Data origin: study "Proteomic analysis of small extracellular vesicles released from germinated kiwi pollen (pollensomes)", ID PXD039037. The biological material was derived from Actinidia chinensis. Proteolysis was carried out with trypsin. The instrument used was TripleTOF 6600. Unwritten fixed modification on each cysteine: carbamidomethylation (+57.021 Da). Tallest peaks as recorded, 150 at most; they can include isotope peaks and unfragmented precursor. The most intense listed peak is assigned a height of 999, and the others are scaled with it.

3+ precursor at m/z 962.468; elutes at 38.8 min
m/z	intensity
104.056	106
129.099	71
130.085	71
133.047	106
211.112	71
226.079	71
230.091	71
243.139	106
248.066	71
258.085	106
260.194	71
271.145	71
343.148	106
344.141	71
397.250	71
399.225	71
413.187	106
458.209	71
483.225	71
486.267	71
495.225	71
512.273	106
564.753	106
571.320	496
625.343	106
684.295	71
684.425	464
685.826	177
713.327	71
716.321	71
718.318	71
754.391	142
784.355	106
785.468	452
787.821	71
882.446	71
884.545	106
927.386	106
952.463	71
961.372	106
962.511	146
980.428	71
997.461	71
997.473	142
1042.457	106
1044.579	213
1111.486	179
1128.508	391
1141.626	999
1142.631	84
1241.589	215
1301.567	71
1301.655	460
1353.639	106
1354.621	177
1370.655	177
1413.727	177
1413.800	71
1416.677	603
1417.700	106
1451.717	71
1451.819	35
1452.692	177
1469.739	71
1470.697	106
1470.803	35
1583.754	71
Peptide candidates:
* QHFVLEENMLEVDCPCVTPEVVLK (99%)
Modifications: only the fixed ones
Calculated monoisotopic mass: 2884.3809 Da
Backbone bonds with an ion: 15 of 23
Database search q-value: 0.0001
Peaks accounted for: 1141.626: y10, 1416.677: y12, 571.320: y10++, 684.425: y6, 1301.655: y11, 785.468: y7, 1128.508: b9, 1241.589: b10, 1044.579: y9, 1111.486: b9-NH3, 685.826: b11++, 1370.655: b11, 1452.692: b12-NH3, 997.473: b8, 754.391: b6, 413.187: b3, 564.753: b9++, 625.343: b5, 784.355: b13-NH3++, 884.545: y8, 1042.457: b17-NH3++, 1353.639: b11-NH3, 1142.631: y10 M+1, 1469.739: b12, 130.085: y1-NH3, 260.194: y2, 458.209: internal PCVT, 495.225: b4-NH3, 684.295: internal PCVTPE, 980.428: b8-NH3, 1451.717: b12-H2O